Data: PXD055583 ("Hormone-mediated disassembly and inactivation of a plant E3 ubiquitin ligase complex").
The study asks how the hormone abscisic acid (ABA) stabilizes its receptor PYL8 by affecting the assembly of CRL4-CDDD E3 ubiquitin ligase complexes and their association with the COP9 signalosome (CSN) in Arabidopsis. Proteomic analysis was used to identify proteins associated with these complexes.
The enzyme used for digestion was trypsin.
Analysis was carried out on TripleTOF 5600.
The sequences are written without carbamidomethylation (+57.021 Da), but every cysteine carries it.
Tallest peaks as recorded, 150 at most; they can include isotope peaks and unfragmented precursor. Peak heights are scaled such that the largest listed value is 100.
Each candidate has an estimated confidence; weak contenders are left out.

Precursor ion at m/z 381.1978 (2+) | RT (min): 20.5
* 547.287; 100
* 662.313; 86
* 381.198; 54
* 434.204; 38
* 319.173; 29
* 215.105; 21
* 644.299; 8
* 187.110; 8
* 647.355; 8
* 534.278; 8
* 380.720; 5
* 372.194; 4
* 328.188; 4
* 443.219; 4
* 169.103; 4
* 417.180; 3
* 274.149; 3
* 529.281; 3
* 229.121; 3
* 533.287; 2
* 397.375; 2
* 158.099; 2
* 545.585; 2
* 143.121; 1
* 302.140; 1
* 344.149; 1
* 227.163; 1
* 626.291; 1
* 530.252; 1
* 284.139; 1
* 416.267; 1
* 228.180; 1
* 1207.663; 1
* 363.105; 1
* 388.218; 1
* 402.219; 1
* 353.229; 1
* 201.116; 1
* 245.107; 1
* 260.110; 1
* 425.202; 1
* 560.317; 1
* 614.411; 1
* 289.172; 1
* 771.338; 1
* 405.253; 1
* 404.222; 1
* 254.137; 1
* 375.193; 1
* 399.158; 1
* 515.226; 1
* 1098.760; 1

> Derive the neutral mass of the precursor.
It comes to 760.381 Da, via (m/z − 1.00728) × 2.

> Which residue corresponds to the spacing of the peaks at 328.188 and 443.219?
Gap: 115.031 | Match: aspartate (D) | Residue mass: 115.027

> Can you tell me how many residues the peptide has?
It contains 7 residues.

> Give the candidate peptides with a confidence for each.
VDLDGSR [confident]

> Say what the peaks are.
547.287: y5
662.313: y6
381.198: prec++
434.204: y4
319.173: y3
215.105: b2
644.299: y6-H2O
187.110: a2
372.194: prec-H2O++
328.188: b3
443.219: b4
417.180: y4-NH3
274.149: y5++
529.281: y5-H2O
229.121: DL internal
302.140: y3-NH3
344.149: DLD internal
530.252: y5-NH3
425.202: b4-H2O

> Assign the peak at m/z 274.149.
The m/z 274.149 peak is y5++, meaning the last 5 residues (LDGSR), charge 2+.

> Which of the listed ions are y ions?
y3, y4, y5 and y6.

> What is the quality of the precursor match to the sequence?
Calculation gives m/z 381.1930, hence an error of +12.5 ppm.